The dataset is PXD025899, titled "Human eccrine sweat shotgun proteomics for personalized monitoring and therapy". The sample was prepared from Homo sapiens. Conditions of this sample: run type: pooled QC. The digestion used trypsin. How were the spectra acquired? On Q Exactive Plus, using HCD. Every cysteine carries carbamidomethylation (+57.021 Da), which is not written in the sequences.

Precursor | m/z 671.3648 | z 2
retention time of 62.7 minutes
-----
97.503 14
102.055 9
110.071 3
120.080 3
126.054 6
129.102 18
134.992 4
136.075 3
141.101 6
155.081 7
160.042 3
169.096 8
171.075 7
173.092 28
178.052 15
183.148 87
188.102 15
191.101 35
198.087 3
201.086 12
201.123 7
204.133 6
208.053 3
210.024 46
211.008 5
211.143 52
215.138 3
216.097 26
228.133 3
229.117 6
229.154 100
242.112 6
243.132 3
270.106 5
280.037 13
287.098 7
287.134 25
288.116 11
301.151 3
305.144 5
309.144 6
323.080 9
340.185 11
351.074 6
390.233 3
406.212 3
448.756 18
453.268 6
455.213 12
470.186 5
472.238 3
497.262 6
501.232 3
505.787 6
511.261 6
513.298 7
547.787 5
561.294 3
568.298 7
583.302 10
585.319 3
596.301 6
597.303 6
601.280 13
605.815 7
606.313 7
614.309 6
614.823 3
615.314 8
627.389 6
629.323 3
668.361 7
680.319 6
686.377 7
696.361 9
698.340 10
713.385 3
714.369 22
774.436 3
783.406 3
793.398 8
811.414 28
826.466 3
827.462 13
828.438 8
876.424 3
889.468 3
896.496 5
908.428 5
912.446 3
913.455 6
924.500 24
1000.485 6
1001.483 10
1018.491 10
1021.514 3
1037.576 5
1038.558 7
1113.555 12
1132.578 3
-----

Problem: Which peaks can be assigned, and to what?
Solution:
* 102.055 = E immonium
* 173.092 = y2-H2O
* 183.148 = a2
* 191.101 = y2
* 211.143 = b2
* 287.134 = y3-H2O
* 288.116 = y3-NH3
* 305.144 = y3
* 340.185 = b6-NH3^2
* 406.212 = b7^2
* 453.268 = b4
* 455.213 = internal-PIED
* 472.238 = internal-DKDL
* 513.298 = y5-H2O
* 568.298 = b5
* 583.302 = internal-PIEDK
* 605.815 = y11-H2O^2
* 606.313 = y11-NH3^2
* 614.823 = y11^2
* 774.436 = y7
* 793.398 = b7-H2O
* 811.414 = b7
* 889.468 = y8
* 924.500 = b8
* 1000.485 = y9-H2O
* 1001.483 = y9-NH3
* 1018.491 = y9
* 1037.576 = b9

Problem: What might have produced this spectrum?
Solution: IPIEDKDLINTA
Est. probability: 99%

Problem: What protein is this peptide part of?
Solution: Desmocollin-3 (DSC3, Q14574), residues 376 to 387.

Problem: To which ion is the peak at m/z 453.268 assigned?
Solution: m/z: 453.268 | Ion: b4 | Description: the first 4 residues (IPIE), charge 1+